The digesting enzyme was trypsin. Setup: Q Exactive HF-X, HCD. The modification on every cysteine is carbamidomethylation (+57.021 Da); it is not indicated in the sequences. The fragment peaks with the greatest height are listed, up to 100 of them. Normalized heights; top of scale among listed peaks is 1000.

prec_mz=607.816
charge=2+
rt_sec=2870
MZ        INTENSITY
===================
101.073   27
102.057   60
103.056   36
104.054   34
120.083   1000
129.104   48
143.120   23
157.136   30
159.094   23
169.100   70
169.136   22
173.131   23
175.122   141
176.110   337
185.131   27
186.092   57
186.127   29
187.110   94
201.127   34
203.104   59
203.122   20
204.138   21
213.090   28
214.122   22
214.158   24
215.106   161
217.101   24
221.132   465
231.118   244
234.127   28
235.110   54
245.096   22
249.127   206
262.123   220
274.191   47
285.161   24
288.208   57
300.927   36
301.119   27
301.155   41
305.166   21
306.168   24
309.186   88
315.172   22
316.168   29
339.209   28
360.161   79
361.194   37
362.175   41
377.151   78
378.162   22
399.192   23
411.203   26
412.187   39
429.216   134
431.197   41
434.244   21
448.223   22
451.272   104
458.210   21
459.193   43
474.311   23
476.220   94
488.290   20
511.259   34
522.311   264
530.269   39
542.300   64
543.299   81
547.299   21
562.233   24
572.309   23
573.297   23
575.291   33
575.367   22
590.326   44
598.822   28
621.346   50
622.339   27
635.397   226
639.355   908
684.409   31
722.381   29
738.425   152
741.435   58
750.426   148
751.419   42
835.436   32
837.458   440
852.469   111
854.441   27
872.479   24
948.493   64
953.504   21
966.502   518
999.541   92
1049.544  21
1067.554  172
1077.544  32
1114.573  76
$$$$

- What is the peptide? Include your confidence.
  - FTESDIAYLR (confidence 99%)

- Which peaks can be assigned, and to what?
  F immonium	120.08
y8	966.50
a2	221.13
y7	837.46
y4	522.31
b2-18	231.12
y5	635.40
b2	249.13
y9	1067.55
y6	750.43
y1	175.12
y3	451.27
b3-18	360.16
y8-18	948.49
E immonium	102.06
y2	288.21
internal AY	235.11
internal IA-28	157.14
internal IA	185.13
y9-18	1049.54
y3-17	434.24

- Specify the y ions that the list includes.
  y1, y2, y3, y4, y5, y6, y7, y8 and y9.

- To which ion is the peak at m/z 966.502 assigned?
  Identity of m/z 966.502: y8 - the last 8 residues (ESDIAYLR), charge 1+.